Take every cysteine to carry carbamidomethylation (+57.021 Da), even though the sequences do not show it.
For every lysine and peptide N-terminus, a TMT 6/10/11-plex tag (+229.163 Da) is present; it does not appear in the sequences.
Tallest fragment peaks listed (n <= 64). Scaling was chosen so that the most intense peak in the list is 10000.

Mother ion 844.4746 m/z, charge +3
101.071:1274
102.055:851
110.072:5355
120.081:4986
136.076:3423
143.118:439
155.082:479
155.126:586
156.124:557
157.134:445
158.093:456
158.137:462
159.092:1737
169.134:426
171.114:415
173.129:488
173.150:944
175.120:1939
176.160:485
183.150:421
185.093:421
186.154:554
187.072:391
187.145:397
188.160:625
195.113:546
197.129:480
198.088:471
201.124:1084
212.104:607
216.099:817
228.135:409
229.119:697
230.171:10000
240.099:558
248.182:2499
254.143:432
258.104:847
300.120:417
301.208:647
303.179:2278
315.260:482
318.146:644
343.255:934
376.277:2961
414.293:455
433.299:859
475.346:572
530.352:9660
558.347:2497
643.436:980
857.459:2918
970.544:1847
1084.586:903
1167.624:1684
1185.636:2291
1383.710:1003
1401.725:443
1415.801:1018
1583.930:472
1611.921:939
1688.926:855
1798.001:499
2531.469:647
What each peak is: y1+ (376.277); y2+ (433.299); y3+ (530.352); y4+ (643.436); b1+ (343.255); b3+ (558.347); b6+ (857.459); b7+ (970.544); b8+ (1084.586); b9+ (1185.636); b9-H2O+ (1167.624); b11-H2O+ (1401.725); a1+ (315.260); internal PSD (300.120); Imm-Q (101.071); Imm-E (102.055); Imm-F (120.081); whole tag (230.171)
Peptide candidates:
  ISQPSDINTFSLVEQLPGK | 0.99
Formula: C108[13C]8H189N25[15N]2O35
Calculated mass: 2530.4048 Da
Precursor error: -1.1 ppm
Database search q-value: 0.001
Protein: Phosphatidylinositol 4-phosphate 3-kinase C2 domain-containing subunit beta (PIK3C2B, O00750)
Protein positions: 183-201
Neutral mass: 2530.402 Da

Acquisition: The sample material stems from Homo sapiens. Sample conditions: strain: iPSC line with NKX2-1 GFP and SFTPC tdTomato reporters; material: iPSC-derived alveolar epithelial type 2 cells; genotype: doxycycline-inducible KRAS G12D in AAVS1; extract: whole proteome; tmt mix: doxycycline vs vehicle. Protease: trypsin. For these measurements the instrument was Q Exactive HF-X. Charge deconvolution was applied to those fragments whose charge was readable.